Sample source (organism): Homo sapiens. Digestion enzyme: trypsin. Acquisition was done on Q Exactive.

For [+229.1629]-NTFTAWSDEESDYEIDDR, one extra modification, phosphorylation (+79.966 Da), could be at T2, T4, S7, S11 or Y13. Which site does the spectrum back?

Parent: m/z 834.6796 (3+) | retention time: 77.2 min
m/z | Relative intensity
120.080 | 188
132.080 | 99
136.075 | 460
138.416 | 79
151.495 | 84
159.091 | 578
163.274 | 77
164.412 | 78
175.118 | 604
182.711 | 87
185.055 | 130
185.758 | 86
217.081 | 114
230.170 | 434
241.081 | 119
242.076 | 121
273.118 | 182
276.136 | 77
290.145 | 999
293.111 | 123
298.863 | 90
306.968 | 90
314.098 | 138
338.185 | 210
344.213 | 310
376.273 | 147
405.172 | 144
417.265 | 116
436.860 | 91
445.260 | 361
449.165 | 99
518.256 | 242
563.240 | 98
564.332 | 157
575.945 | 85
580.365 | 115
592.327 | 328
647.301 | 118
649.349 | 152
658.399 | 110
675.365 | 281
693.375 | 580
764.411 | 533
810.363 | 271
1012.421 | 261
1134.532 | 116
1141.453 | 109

For b4 at 693.375 and b5 at 764.411, S7 gives a match and placement on T4 gives none. For y8 at 1012.421 and y9 at 1141.453, S7 gives a match and placement on S11 gives none. With the modification on S7 there is a fit to b2 at 445.260, b4 at 693.375 and b5 at 764.411; with it on T2 there is not. With the modification at S7, the peptide reads [+229.1629]-NTFTAWS[+79.9663]DEESDYEIDDR.

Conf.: very strong
Labelled peaks: immonium F 120.080, immonium Y 136.075, immonium W 159.091, y1 175.118, internal ES 217.081, whole tag 230.170, y2-NH3 273.118, y2 290.145, internal YE 293.111, b1 344.213, y3 405.172, a2 417.265, b2 445.260, y4 518.256, a3 564.332, b3 592.327, y5 647.301, b4-H2O 675.365, b4 693.375, b5 764.411, y6 810.363, y8 1012.421, b8-H3PO4 1134.532, y9 1141.453